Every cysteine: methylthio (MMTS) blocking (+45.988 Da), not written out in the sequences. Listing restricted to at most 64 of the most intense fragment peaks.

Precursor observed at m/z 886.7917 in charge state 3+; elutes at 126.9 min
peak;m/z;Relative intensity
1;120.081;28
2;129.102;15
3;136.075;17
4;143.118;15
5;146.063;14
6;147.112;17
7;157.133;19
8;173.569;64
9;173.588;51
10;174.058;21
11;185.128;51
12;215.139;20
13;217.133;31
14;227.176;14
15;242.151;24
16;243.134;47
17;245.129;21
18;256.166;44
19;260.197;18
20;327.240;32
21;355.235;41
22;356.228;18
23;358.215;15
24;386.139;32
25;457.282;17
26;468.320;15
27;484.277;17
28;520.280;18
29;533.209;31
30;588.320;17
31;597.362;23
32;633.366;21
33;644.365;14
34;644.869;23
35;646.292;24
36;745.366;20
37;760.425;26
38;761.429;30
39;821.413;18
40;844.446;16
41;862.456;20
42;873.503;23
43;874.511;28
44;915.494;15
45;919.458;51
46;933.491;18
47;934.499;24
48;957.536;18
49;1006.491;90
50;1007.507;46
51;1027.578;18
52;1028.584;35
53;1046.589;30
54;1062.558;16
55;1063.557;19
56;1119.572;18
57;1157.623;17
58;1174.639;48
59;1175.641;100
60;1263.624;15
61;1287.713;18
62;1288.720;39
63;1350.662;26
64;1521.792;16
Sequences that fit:
* [Acetyl]-MDPFLVLLHSLSGSLSGNDLMELK, firm
Elemental formula: C118H192N28O37S2; Precursor mass error: +3.3 ppm; Share of listed intensity explained: 29%; Backbone bonds with an ion: 14 of 23; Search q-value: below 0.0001; Observed mass: 2657.353 Da; Residues the ladder does not order: D2-P3, L7-L11, G13-S14, G17-D19, M21-E22
Explained peaks: Imm-F (120.081), y1-H2O (129.102), a1 (146.063), y1 (147.112), b1 (174.058), y2 (260.197), int PFL (358.215), b3 (386.139), int PFLV (457.282), y4 (520.280), b4 (533.209), y5 (633.366), b5 (646.292), b6 (745.366), y8 (919.458), y9 (1006.491), y10 (1119.572), y12 (1263.624), y13 (1350.662), b14-H2O (1521.792)

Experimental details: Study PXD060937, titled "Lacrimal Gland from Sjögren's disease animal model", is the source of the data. Organism of origin: Mus musculus. The protease used was trypsin. Instrument: Orbitrap Fusion ETD (fragmentation by HCD).